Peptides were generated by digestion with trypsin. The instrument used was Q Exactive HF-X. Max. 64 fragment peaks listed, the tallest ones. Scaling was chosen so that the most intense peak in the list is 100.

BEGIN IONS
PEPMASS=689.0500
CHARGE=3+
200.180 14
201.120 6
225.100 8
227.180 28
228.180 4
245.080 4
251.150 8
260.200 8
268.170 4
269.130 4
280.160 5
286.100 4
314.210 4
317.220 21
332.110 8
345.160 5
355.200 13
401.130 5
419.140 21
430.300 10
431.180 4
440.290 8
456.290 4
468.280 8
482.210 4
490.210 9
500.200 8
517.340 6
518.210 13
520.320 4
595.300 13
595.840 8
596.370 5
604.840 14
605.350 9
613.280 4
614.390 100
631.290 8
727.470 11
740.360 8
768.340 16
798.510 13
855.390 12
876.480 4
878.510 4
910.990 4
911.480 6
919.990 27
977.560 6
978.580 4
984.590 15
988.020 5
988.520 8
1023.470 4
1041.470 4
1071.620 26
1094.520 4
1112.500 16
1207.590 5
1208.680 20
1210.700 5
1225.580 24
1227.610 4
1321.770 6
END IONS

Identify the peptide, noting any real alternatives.
LISSEDVLHSWAIPSLGLK
Confidence: near certain
Could also be: none found

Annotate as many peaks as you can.
225.100 int(HS), 245.080 int(ED), 251.150 int(LH), 260.200 y2, 314.210 b3, 317.220 y3, 332.110 int(SED), 345.160 int(SWA), 355.200 int(PSLG), 419.140 int(SSED), 430.300 y4, 431.180 int(SEDV), 468.280 int(PSLGL), 517.340 y5, 595.840 y11-18^2, 596.370 y6-18, 604.840 y11^2, 614.390 y6, 727.470 y7, 798.510 y8, 876.480 y16^2, 910.990 y17-18^2, 911.480 y17-17^2, 919.990 y17^2, 984.590 y9, 1071.620 y10, 1208.680 y11, 1321.770 y12